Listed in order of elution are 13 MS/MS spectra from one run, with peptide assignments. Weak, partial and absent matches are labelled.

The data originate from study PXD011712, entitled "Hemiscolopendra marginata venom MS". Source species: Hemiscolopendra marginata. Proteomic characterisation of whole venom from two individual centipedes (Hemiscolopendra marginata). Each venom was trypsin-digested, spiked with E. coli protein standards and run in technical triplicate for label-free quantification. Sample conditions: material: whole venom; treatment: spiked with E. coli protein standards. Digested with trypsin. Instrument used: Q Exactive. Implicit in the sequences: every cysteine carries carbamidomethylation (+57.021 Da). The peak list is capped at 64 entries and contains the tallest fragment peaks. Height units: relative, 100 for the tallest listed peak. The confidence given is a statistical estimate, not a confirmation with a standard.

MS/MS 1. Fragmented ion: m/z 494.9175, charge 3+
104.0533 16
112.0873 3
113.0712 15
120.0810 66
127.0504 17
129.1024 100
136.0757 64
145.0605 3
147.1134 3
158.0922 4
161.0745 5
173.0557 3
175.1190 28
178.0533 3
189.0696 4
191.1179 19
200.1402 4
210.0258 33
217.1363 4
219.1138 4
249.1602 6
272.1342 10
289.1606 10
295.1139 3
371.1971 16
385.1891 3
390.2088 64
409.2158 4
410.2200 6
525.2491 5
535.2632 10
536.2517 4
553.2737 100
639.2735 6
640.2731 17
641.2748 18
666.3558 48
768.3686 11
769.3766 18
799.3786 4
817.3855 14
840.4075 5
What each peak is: [(104.0533, "imm M"), (112.0873, "imm R-NH3"), (136.0757, "imm Y"), (145.0605, "a_2"), (158.0922, "y_1-NH3"), (161.0745, "int(GM-CO)"), (173.0557, "b_2"), (175.1190, "y_1"), (189.0696, "int(GM)"), (200.1402, "int(KA)"), (272.1342, "y_2-NH3"), (289.1606, "y_2"), (390.2088, "y_3"), (535.2632, "y_4-H2O"), (536.2517, "y_4-NH3"), (553.2737, "y_4"), (666.3558, "y_5"), (799.3786, "b_8-H2O"), (817.3855, "b_8")]
Peptide matches:
#1 GDKKAEGMLYTNR: very strong, 99%
Observed mass: 1481.731 Da
Residues the ladder does not order: G1-D2, K3-M8

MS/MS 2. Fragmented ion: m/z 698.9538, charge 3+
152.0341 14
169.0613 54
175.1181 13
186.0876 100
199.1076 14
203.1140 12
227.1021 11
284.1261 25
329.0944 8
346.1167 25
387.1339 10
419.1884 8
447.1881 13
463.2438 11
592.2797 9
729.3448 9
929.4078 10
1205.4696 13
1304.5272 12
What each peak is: [(169.0613, "b_2-NH3"), (175.1181, "y_1"), (186.0876, "b_2"), (199.1076, "int(PE-CO)"), (227.1021, "int(PE)"), (329.0944, "b_3-NH3"), (346.1167, "b_3"), (387.1339, "int(CPE)"), (447.1881, "int(PEGY)"), (463.2438, "y_3"), (592.2797, "y_4"), (729.3448, "y_5")]
Peptide matches:
#1 GQCPEGYVCDEAHEKCR: strong, 90%
Observed mass: 2093.840 Da
Residues the ladder does not order: G1-Q2, P4-A12, K15-C16

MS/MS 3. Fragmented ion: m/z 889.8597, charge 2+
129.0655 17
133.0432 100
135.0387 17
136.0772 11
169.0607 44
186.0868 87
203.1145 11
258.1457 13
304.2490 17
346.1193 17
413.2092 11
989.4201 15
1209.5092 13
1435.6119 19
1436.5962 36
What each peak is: [(133.0432, "imm C(cam)"), (136.0772, "imm Y"), (169.0607, "b_2-NH3"), (186.0868, "b_2"), (258.1457, "y_2-H2O"), (346.1193, "b_3"), (413.2092, "y_3")]
Peptide matches:
#1 GQCPEGYVCDEAHEK: weak, 60%
Observed mass: 1777.705 Da

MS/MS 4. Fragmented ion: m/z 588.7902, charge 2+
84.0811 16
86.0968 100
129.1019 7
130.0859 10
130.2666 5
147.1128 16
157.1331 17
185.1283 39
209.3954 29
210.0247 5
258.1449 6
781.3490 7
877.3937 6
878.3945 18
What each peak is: [(84.0811, "imm K-NH3"), (86.0968, "imm L/I"), (129.1019, "y_1-H2O"), (130.0859, "y_1-NH3"), (147.1128, "y_1")]
Peptide matches:
#1 KDVENELSDK: weak, 60%
Observed mass: 1175.566 Da

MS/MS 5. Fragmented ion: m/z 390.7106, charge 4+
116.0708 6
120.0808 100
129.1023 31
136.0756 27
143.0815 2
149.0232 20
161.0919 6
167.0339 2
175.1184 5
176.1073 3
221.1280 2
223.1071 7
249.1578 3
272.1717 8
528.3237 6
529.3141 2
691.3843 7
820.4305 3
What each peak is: [(120.0808, "imm F"), (136.0756, "imm Y"), (175.1184, "y_1"), (221.1280, "a_2"), (272.1717, "y_2"), (528.3237, "y_5"), (691.3843, "y_6"), (820.4305, "y_7")]
Peptide matches:
#1 FTSYLKEYGAKPR: strong, 90%
Observed mass: 1558.813 Da
Residues the ladder does not order: F1-K6, G9-K11

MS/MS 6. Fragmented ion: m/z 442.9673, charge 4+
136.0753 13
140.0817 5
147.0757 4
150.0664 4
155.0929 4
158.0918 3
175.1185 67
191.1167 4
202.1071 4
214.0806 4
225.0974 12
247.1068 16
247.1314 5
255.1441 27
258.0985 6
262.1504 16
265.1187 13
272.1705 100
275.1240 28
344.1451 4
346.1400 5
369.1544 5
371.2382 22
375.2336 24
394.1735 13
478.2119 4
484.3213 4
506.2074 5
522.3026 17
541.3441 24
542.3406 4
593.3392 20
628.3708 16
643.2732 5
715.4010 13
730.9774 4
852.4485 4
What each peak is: none made
Peptide matches: unidentified
Observed mass: 1767.840 Da

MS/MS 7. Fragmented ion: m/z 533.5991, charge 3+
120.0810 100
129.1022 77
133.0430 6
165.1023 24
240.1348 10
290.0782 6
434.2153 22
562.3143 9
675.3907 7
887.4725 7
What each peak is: [(120.0810, "imm F"), (133.0430, "imm C(cam)"), (290.0782, "int(CE)"), (434.2153, "y_3"), (562.3143, "y_4"), (675.3907, "y_5"), (887.4725, "y_7")]
Peptide matches:
#1 FCEKFPDLKVCR: strong, 90%
Observed mass: 1597.775 Da
Residues the ladder does not order: F1-F5, P6-D7, V10-R12

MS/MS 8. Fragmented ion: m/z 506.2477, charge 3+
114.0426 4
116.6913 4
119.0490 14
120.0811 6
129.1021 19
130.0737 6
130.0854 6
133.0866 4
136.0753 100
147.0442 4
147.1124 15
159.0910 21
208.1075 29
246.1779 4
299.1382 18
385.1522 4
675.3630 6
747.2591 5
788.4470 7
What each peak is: [(129.1021, "y_1-H2O"), (130.0854, "y_1-NH3"), (136.0753, "imm Y"), (147.1124, "y_1"), (159.0910, "imm W"), (246.1779, "y_2"), (299.1382, "a_2"), (675.3630, "y_6"), (788.4470, "y_7")]
Peptide matches:
#1 YYDTWIDKGEVK: strong, 90%
Observed mass: 1515.721 Da
Residues the ladder does not order: Y1-W5, D7-E10

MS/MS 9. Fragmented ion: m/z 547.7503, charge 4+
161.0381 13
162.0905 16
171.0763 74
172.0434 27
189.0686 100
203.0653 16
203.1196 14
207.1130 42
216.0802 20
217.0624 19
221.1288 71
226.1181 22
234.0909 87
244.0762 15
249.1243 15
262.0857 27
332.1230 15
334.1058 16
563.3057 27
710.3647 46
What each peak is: [(234.0909, "a_2"), (244.0762, "b_2-H2O"), (262.0857, "b_2"), (334.1058, "int(SDM)"), (563.3057, "y_5"), (710.3647, "y_6")]
Peptide matches:
#1 CTFSDMVNKGSNHFESTVK: weak, 60%
Observed mass: 2186.972 Da

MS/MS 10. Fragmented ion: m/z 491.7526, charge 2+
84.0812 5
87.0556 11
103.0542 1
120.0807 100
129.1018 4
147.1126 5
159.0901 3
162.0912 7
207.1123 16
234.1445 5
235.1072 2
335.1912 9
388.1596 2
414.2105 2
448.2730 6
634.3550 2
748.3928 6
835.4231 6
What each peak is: [(84.0812, "imm K-NH3"), (87.0556, "imm N"), (120.0807, "imm F"), (129.1018, "y_1-H2O"), (147.1126, "y_1"), (159.0901, "imm W"), (207.1123, "a_2"), (234.1445, "y_2"), (235.1072, "b_2"), (335.1912, "y_3"), (388.1596, "int(SNW)"), (414.2105, "int(NWL)"), (448.2730, "y_4"), (634.3550, "y_5"), (748.3928, "y_6"), (835.4231, "y_7")]
Peptide matches:
#1 FSNWLTSK: very strong, 99%
Observed mass: 981.491 Da
Residues the ladder does not order: none

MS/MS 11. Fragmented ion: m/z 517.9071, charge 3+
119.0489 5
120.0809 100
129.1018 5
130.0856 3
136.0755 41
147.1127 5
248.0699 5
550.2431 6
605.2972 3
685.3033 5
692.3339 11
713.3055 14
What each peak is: [(120.0809, "imm F"), (129.1018, "y_1-H2O"), (130.0856, "y_1-NH3"), (136.0755, "imm Y"), (147.1127, "y_1"), (248.0699, "int(SC)"), (550.2431, "b_4"), (605.2972, "y_5"), (692.3339, "y_6"), (713.3055, "b_5")]
Peptide matches:
#1 MRDFYFSCLNAK: strong, 90%
Observed mass: 1550.699 Da
Residues the ladder does not order: M1-F4, C8-A11

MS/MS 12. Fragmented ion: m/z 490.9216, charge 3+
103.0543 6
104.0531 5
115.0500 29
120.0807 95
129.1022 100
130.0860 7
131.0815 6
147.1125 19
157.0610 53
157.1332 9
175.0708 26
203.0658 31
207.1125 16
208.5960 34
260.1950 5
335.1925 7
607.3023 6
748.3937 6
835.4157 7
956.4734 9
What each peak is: [(104.0531, "imm M"), (120.0807, "imm F"), (129.1022, "y_1-H2O"), (130.0860, "y_1-NH3"), (147.1125, "y_1"), (175.0708, "a_2"), (203.0658, "b_2"), (260.1950, "y_2"), (956.4734, "y_8")]
Peptide matches:
#1 SDAIKTTFDTMLK: strong, 90%
Observed mass: 1469.743 Da
Residues the ladder does not order: S1-D2, A3-K5, T6-M11

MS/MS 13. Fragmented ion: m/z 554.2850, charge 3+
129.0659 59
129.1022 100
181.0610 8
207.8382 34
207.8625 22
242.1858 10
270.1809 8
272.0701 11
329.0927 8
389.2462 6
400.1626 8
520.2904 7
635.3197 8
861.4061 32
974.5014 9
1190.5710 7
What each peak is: [(270.1809, "int(GVI)"), (272.0701, "b_2-H2O"), (329.0927, "b_3-H2O"), (389.2462, "y_3"), (520.2904, "y_4"), (635.3197, "y_5"), (861.4061, "y_7"), (974.5014, "y_8")]
Peptide matches:
#1 ECGVIKLPEDMTIR: strong, 90%
Observed mass: 1659.833 Da
Residues the ladder does not order: E1-K6, P8-E9, T12-R14